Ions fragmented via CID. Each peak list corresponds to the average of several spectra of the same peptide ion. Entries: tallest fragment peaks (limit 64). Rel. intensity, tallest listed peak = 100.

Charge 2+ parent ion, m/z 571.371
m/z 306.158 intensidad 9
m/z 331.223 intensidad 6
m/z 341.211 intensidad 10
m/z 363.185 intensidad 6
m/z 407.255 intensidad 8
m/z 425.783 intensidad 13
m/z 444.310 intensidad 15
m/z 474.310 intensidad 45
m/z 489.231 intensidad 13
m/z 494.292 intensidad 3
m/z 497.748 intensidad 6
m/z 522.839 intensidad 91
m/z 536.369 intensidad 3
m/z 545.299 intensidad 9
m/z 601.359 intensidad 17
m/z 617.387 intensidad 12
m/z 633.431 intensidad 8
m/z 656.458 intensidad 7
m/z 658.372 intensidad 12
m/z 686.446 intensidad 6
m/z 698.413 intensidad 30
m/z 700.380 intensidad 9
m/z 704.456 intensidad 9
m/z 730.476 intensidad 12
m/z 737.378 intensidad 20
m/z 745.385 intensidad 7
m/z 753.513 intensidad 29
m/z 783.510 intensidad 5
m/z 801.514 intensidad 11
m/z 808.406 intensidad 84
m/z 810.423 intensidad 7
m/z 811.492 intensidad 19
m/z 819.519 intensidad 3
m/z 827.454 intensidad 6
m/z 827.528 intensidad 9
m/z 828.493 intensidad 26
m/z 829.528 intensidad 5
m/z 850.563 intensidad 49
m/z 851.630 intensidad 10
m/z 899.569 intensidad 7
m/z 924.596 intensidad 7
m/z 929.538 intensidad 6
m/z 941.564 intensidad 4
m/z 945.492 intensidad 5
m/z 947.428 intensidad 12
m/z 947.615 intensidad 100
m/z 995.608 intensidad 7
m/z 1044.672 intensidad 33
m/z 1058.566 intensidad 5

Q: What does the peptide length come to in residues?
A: Residue count: 11.

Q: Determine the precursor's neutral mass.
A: Multiplying (m/z − 1.00728) by 2 gives a neutral mass of 1140.727 Da.

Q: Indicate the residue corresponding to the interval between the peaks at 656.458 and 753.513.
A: Taking the difference yields 97.055, in agreement with proline (P), residue mass 97.053.

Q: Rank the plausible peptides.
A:
1. PPPPPLVLLAK - 0.99

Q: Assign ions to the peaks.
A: y3 (331.223) | int PPLV (407.255) | y8^2 (425.783) | y4 (444.310) | y9^2 (474.310) | y10^2 (522.839) | int PLVLL (536.369) | int PPPPLV (601.359) | int PPPLVL (617.387) | int PPLVLL (633.431) | y6 (656.458) | b7 (698.413) | y7 (753.513) | a8 (783.510) | b8 (811.492) | y8 (850.563) | b9 (924.596) | y9 (947.615) | b10 (995.608) | y10 (1044.672)

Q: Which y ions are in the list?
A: y3, y4, y6, y7, y8, y9 and y10.

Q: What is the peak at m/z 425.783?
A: Identity of m/z 425.783: y8^2 - the last 8 residues (PPLVLLAK), charge 2+.